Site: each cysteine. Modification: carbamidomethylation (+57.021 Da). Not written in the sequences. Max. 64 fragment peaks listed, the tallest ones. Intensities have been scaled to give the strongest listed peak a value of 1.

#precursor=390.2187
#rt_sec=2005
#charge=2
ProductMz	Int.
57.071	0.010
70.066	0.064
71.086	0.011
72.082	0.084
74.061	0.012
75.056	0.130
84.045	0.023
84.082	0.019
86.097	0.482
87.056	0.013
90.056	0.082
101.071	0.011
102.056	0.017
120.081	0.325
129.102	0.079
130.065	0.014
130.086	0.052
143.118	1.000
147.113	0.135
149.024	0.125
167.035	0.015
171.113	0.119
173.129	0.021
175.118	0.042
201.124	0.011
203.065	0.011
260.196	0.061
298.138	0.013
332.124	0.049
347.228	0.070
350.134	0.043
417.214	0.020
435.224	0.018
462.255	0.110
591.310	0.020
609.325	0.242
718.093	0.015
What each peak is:
147.113: y1 +K
260.196: y2 +I
347.228: y3 +S
462.255: y4 +D
609.325: y5 +F
171.113: b2 +GI
129.102: y1-18
130.086: y1-17
591.310: y5-18
143.118: a2
173.129: SI-28 internal
201.124: SI internal
203.065: DS internal
332.124: FDS-18 internal
350.134: FDS internal
84.082: immonium K-17
86.097: immonium L/I
120.081: immonium F
Possible peptides:
- GIFDSIK (confidence 99%)
Modifications: none; Formula: C36H58N8O11; Error: +0.4 ppm; Intensity explained: 80%; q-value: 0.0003; Organism: Myxococcus xanthus

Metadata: Sample from Myxococcus xanthus DK 1622. Recorded for this sample: strain: DK1622 derivative. Peptides were produced with trypsin as the protease. Acquisition instrument: Q Exactive.